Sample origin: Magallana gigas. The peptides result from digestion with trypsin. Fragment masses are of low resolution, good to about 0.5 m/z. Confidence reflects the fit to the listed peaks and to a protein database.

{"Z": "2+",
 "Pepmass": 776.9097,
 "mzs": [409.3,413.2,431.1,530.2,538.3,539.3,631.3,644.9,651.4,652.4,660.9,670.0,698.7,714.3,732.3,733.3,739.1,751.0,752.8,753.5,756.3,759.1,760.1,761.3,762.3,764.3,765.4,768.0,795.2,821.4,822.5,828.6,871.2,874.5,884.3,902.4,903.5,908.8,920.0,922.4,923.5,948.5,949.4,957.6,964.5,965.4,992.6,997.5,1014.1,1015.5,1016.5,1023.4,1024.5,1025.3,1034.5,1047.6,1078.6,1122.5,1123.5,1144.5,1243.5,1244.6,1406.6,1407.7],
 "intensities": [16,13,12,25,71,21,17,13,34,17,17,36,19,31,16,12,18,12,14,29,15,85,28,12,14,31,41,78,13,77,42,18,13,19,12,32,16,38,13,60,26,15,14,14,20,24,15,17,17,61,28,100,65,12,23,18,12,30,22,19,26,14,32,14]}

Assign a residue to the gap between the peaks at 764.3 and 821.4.
That is a gap of 57.1, so it matches glycine (G) (residue mass 57.0).

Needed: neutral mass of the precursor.
A neutral mass of 1551.805 Da follows from (m/z − 1.00728) × 2.

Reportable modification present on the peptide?
No, none to report.

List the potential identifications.
DVSEVTTGLLEVYK, probability 99%

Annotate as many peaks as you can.
y3 at 409.3, b4 at 431.1, b5 at 530.2, y4 at 538.3, y4 13C at 539.3, b6 at 631.3, y5 at 651.4, y5 13C at 652.4, y12(2+) at 670.0, b7 at 732.3, y6 at 764.3, parent-18(2+) at 768.0, y7 at 821.4, y7 13C at 822.5, b9-18 at 884.3, b9 at 902.4, b9 13C at 903.5, y8 at 922.4, y8 13C at 923.5, b10-18 at 997.5, b10 at 1015.5, b10 13C at 1016.5, y9 at 1023.4, y9 13C at 1024.5, y10 at 1122.5, y10 13C at 1123.5, b11 at 1144.5, b12 at 1243.5, b12 13C at 1244.6, b13 at 1406.6, b13 13C at 1407.7

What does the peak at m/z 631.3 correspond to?
At m/z 631.3 the ion is b6, which denotes the first 6 residues (DVSEVT), charge 1+.

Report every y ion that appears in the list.
y3, y4, y5, y6, y7, y8, y9, y10 and y12.